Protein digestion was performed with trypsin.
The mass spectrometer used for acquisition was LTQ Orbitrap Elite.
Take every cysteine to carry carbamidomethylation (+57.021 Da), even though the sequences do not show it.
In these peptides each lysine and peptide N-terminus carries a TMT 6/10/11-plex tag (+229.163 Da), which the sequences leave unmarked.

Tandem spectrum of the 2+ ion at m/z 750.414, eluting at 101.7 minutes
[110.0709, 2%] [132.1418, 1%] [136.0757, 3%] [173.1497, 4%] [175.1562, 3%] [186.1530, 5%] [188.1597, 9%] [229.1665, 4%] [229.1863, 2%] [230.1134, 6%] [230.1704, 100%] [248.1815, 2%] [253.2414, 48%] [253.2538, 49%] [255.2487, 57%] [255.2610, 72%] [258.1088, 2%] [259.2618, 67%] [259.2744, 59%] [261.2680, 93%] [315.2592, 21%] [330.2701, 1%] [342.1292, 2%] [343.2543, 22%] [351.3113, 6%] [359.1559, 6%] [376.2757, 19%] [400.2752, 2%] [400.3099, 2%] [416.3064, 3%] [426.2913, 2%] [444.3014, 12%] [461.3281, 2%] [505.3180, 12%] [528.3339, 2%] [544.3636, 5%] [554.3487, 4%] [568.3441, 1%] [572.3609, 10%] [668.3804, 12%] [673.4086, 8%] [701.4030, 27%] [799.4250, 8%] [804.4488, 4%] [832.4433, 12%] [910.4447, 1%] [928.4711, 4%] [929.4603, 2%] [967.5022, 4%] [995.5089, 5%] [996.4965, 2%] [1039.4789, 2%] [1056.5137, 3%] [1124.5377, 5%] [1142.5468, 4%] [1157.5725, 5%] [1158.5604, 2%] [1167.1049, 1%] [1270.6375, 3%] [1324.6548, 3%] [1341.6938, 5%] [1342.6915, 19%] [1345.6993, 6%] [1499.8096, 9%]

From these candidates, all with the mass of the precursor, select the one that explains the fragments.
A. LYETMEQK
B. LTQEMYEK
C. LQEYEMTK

Pick B, LTQEMYEK. Tally of matched b and y ions: 5 for A, 13 for B and 4 for C.

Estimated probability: 0.99
Peak labels: 136.0757 [Y immonium]; 230.1704 [cleaved tag]; 315.2592 [a1]; 343.2543 [b1]; 359.1559 [int TQE]; 376.2757 [y1]; 416.3064 [a2]; 426.2913 [b2-H2O]; 444.3014 [b2]; 505.3180 [y2]; 544.3636 [a3]; 554.3487 [b3-H2O]; 572.3609 [b3]; 668.3804 [y3]; 673.4086 [a4]; 701.4030 [b4]; 799.4250 [y4]; 804.4488 [a5]; 832.4433 [b5]; 928.4711 [y5]; 995.5089 [b6]; 1056.5137 [y6]; 1157.5725 [y7]; 1499.8096 [precursor]